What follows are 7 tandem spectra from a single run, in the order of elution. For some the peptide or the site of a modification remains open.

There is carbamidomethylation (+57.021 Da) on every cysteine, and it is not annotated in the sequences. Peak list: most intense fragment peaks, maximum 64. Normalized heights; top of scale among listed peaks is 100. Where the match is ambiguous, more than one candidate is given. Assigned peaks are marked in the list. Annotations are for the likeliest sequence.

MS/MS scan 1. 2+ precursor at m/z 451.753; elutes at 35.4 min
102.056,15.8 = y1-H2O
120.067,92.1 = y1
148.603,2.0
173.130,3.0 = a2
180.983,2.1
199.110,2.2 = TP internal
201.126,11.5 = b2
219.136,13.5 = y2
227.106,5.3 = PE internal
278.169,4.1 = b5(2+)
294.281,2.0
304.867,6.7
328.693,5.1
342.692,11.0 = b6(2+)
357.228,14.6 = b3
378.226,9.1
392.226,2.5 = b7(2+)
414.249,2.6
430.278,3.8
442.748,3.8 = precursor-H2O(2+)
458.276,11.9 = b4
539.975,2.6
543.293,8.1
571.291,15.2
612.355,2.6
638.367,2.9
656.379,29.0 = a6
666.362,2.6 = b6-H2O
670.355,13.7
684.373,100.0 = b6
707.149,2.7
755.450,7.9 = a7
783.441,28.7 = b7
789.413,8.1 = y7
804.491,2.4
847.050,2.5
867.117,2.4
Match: ISRTPEVT 0.90
Observed mass: 901.491 Da

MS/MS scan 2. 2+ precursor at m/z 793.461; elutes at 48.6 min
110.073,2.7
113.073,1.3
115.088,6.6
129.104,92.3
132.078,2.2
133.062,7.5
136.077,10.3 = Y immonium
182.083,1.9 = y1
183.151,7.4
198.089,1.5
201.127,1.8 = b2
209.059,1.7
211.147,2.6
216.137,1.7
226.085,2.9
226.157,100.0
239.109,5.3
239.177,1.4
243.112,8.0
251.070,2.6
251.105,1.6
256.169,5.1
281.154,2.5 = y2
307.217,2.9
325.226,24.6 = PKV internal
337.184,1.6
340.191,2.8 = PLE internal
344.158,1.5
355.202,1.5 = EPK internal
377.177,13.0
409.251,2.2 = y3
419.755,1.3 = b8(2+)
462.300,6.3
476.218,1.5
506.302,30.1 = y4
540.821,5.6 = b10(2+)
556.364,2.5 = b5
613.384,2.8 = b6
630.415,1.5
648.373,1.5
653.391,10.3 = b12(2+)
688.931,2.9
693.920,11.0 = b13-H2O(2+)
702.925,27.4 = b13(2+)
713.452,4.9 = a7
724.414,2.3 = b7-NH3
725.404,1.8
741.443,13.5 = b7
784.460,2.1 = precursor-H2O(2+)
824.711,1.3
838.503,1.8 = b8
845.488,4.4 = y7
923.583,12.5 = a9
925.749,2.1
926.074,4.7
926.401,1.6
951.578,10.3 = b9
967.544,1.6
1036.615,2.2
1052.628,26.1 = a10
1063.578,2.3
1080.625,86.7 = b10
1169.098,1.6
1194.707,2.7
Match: ISKARGQPLEPKVY 0.99
Observed mass: 1584.907 Da

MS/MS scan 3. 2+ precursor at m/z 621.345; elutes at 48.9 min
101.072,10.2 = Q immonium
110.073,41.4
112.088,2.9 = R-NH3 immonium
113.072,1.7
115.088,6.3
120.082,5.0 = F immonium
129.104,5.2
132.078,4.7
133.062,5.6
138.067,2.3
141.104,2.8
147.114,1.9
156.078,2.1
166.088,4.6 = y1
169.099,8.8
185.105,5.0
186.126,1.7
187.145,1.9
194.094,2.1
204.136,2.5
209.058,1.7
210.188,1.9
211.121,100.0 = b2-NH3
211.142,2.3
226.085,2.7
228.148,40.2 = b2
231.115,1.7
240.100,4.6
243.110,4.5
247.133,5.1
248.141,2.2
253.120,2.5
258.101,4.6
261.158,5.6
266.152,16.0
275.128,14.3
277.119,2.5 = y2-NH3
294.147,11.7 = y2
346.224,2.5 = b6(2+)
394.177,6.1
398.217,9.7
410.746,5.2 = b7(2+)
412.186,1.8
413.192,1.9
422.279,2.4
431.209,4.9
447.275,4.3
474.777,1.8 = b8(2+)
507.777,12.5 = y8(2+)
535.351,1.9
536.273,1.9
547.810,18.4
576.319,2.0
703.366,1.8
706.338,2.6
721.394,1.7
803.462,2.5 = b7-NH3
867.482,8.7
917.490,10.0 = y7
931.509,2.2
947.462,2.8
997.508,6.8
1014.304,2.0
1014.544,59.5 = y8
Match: ARPPLREQQF 0.99
Observed mass: 1240.675 Da

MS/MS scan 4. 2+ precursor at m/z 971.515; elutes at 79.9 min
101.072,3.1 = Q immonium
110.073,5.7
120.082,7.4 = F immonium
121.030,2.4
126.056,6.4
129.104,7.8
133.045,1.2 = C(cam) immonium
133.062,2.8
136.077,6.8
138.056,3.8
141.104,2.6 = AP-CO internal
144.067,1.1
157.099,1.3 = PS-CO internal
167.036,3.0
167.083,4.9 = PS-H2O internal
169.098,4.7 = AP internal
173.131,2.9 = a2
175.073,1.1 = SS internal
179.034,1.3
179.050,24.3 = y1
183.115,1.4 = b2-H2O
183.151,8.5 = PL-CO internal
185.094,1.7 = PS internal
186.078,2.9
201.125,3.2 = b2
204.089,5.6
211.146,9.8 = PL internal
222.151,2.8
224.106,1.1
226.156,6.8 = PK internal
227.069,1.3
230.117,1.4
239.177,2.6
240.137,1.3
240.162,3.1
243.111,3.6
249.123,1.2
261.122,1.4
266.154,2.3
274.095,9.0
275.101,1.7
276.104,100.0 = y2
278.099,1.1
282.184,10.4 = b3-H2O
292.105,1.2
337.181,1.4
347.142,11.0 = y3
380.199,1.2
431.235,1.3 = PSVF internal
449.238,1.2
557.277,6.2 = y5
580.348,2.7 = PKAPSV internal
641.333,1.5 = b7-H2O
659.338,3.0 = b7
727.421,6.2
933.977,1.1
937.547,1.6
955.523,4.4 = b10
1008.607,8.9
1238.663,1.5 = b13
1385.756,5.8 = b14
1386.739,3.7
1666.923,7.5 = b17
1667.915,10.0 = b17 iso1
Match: VTVSSGQPKAPSVFPLAPC 0.90
Observed mass: 1941.015 Da

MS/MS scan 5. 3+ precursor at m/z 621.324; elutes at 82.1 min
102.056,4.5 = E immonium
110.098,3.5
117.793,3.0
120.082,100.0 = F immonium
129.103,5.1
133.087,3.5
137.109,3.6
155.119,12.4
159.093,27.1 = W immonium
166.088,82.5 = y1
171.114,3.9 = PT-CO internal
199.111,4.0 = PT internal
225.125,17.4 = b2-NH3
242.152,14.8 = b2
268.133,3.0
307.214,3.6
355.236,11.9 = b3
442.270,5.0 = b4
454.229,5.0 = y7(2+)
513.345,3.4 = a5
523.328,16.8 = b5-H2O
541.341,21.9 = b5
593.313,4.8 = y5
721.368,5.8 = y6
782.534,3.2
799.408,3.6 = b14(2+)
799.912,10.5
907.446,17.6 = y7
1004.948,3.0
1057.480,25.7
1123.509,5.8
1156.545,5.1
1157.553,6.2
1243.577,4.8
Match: (+26)-SKLSVPTSEWQRGDVF 0.75
Observed mass: 1860.950 Da

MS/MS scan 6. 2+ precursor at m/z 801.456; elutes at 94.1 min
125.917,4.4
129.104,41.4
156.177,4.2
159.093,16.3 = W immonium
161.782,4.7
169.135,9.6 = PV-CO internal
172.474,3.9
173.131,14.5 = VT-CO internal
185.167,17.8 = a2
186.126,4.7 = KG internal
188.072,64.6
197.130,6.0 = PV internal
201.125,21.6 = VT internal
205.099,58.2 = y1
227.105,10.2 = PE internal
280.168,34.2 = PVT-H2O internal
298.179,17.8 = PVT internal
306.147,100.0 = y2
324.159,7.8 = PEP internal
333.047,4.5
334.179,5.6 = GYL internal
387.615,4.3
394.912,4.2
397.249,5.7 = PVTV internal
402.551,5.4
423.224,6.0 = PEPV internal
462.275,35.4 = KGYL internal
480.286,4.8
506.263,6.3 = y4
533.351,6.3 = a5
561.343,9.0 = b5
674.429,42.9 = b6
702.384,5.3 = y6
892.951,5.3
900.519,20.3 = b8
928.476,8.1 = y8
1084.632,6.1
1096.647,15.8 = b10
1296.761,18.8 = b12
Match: LVKGYLPEPVTVTW 0.90
Observed mass: 1600.897 Da

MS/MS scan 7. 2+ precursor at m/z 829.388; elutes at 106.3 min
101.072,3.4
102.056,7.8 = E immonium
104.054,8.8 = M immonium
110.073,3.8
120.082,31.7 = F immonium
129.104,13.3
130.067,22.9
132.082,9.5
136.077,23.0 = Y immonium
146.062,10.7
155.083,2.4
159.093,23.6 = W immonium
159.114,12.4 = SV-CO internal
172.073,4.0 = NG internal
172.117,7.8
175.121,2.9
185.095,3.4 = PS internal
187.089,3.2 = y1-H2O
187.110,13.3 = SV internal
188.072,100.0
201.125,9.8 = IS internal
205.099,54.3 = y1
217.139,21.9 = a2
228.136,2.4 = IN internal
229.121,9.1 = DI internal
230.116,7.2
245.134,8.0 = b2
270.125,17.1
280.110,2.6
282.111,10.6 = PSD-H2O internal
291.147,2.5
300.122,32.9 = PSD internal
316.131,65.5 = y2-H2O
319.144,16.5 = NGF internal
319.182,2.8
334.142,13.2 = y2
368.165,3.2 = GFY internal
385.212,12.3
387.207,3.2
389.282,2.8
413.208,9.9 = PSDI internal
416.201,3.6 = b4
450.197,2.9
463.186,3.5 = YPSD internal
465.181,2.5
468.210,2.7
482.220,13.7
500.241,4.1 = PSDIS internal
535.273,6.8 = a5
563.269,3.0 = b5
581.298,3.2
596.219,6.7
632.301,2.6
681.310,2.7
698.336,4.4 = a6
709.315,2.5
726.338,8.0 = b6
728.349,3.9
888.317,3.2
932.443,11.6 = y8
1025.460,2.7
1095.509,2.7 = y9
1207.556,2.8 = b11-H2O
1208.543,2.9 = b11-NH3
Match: MINGFYPSDISVEW 0.99
Observed mass: 1656.761 Da

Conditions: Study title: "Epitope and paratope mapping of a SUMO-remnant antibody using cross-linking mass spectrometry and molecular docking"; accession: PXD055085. The sample under study is from Oryctolagus sp. 'Rabbit_OD'. Antibody denatured in SDC/TCEP, alkylated with chloroacetamide, digested with various proteases (trypsin, chymotrypsin, LysC, GluC, AspN, others); antibody-peptide complexes cross-linked with DSS, DSSO or TBDSPP; nanoLC-MS/MS on Orbitrap instruments, some with FAIMS. Conditions of this sample: material: purified SUMO-remnant antibody; treatment: cross-linked with NQTGG peptide (DSS). Proteins were cut into peptides with chymotrypsin.